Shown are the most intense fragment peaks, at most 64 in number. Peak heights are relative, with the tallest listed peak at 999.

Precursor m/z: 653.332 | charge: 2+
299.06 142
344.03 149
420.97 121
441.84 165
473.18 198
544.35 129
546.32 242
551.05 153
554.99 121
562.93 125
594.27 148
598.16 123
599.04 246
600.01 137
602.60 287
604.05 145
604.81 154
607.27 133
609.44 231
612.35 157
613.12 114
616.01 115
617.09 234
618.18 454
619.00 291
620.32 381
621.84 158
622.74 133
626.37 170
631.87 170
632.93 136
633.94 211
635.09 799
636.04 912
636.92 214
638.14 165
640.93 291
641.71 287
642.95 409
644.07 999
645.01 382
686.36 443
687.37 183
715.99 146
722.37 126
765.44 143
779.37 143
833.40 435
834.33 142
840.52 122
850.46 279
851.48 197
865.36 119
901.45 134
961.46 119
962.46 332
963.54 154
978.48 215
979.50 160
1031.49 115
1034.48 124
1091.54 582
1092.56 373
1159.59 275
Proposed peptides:
1. TLEEFPLEAEK	99%
Formula: C59H92N12O21
Calculated mass: 1304.6500 Da
Cleavages seen: 5 of 10
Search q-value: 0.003
Observed mass: 1304.649 Da
Stretches of unproven order: T1-L2, P6-E10
Fragment matches:
299.06 142 n/a
344.03 149 n/a
420.97 121 n/a
441.84 165 n/a
473.18 198 b4
544.35 129 n/a
546.32 242 y9(2+)
551.05 153 n/a
554.99 121 n/a
562.93 125 n/a
594.27 148 n/a
598.16 123 n/a
599.04 246 n/a
600.01 137 n/a
602.60 287 n/a
604.05 145 n/a
604.81 154 n/a
607.27 133 n/a
609.44 231 n/a
612.35 157 n/a
613.12 114 n/a
616.01 115 n/a
617.09 234 n/a
618.18 454 n/a
619.00 291 n/a
620.32 381 b5
621.84 158 n/a
622.74 133 n/a
626.37 170 n/a
631.87 170 n/a
632.93 136 n/a
633.94 211 n/a
635.09 799 n/a
636.04 912 n/a
636.92 214 n/a
638.14 165 n/a
640.93 291 n/a
641.71 287 n/a
642.95 409 n/a
644.07 999 prec-18(2+)
645.01 382 n/a
686.36 443 y6
687.37 183 y6 M+1
715.99 146 n/a
722.37 126 n/a
765.44 143 n/a
779.37 143 n/a
833.40 435 y7
834.33 142 y7 M+1
840.52 122 n/a
850.46 279 n/a
851.48 197 n/a
865.36 119 n/a
901.45 134 n/a
961.46 119 n/a
962.46 332 y8
963.54 154 y8 M+1
978.48 215 n/a
979.50 160 n/a
1031.49 115 n/a
1034.48 124 n/a
1091.54 582 y9
1092.56 373 y9 M+1
1159.59 275 b10

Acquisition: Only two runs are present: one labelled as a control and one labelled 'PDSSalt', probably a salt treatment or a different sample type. The proteins had been digested by trypsin. Fragmentation = CID. Fragment m/z values are accurate only to about 0.5.